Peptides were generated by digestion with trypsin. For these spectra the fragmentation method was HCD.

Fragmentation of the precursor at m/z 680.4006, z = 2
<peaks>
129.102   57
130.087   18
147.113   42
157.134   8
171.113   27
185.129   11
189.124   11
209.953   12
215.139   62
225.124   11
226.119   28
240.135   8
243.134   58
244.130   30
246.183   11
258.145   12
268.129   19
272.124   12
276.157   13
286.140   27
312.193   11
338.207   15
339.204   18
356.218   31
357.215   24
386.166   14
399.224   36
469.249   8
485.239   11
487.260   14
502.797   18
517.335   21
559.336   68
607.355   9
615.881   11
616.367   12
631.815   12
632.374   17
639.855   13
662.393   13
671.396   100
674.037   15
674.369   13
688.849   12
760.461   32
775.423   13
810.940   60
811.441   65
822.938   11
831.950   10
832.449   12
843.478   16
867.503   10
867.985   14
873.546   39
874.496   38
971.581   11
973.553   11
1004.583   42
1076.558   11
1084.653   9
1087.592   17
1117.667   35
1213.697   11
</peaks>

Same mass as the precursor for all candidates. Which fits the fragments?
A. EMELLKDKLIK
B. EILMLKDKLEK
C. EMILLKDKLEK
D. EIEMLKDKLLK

B - EILMLKDKLEK. For the b and y ions, the match counts are 4 for A, 18 for B, 12 for C and 7 for D.

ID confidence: almost certain
Assigned peaks: {"prec-H2O++": 671.396, "y9++": 559.336, "a2+": 215.139, "b2+": 243.134, "y1-H2O+": 129.102, "y1+": 147.113, "y8+": 1004.583, "y7+": 873.546, "y9+": 1117.667, "y6+": 760.461, "b3+": 356.218, "int. KD": 244.130, "int. LKD": 357.215, "y4+": 517.335, "y8++": 502.797, "y1-NH3+": 130.087, "y5+": 632.374, "b7+": 843.478, "b3-H2O+": 338.207, "b4+": 487.260, "y2+": 276.157, "y2-H2O+": 258.145, "b10+": 1213.697, "y10++": 615.881, "b2-H2O+": 225.124, "b10++": 607.355, "b9+": 1084.653, "b4-H2O+": 469.249}
Likely co-fragmented peptide: DGVNVVEEEIKK, 2+, precursor 679.86. Ions: b3+ 272.124, b4+ 386.166, b5+ 485.239, y6+ 775.423, y7+ 874.496